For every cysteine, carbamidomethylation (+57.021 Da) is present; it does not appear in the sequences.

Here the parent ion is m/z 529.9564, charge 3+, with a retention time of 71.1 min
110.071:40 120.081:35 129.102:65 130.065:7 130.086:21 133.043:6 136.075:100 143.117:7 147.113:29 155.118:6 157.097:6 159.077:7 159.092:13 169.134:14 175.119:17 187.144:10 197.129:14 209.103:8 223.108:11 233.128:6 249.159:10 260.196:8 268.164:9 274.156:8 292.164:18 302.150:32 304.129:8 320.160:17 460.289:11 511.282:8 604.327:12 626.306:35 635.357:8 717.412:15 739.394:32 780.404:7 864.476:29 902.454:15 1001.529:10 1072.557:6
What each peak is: 110.071 Imm-H, 120.081 Imm-F, 129.102 a1, 130.086 y1-NH3, 136.075 Imm-Y, 147.113 y1, 157.097 b1, 169.134 int PV-CO, 197.129 int PV, 209.103 int AH, 260.196 y2, 268.164 int PVA, 292.164 a2, 302.150 b2-H2O, 320.160 b2, 604.327 y5, 717.412 y6, 864.476 y7, 1001.529 y8, 1072.557 y9
First choice: (fo)-KYPVAHFIDQTLK (0.55); else K(fo)YPVAHFIDQTLK (0.35)
These differ only in where the modification sits.
Source protein: Plasma protease C1 inhibitor (SERPING1, P05155); Protein positions: 329-341; Species: Homo sapiens

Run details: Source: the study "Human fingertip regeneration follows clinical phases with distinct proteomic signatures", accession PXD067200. Material from Homo sapiens was analysed. Conditions of this sample: material: wound fluid; clinical group: fingertip amputation wound; treatment: silicone finger cap. Cleaved with trypsin. Mass spectrometer: Q Exactive HF.